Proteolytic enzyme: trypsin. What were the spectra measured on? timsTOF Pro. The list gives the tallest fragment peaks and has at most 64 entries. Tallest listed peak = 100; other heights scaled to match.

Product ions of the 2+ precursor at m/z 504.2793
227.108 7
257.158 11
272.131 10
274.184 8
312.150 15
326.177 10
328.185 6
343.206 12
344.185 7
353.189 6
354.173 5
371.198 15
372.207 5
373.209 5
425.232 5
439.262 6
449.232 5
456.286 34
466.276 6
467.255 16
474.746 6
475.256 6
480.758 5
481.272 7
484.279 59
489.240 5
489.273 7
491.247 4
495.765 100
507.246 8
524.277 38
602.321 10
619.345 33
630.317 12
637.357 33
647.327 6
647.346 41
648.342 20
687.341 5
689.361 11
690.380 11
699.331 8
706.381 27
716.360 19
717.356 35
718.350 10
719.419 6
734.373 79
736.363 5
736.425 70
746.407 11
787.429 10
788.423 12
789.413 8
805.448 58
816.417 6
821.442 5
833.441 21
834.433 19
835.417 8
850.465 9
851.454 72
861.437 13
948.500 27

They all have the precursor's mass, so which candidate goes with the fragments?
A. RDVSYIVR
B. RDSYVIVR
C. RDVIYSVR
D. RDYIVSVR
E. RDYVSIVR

It's C: RDVIYSVR.

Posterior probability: 99%
Matched peaks:
257.158: y2-NH3
272.131: b2
274.184: y2
328.185: DVI internal
343.206: a3
344.185: y3-NH3
353.189: b3-H2O
354.173: b3-NH3
371.198: b3
456.286: a4
466.276: b4-H2O
467.255: b4-NH3
484.279: b4
491.247: DVIY internal
495.765: precursor-NH3^2
507.246: y4-NH3
524.277: y4
619.345: y5-H2O
630.317: b5-NH3
637.357: y5
647.346: b5
706.381: a6
716.360: b6-H2O
717.356: b6-NH3
734.373: b6
736.425: y6
805.448: a7
816.417: b7-NH3
833.441: b7
834.433: y7-NH3
851.454: y7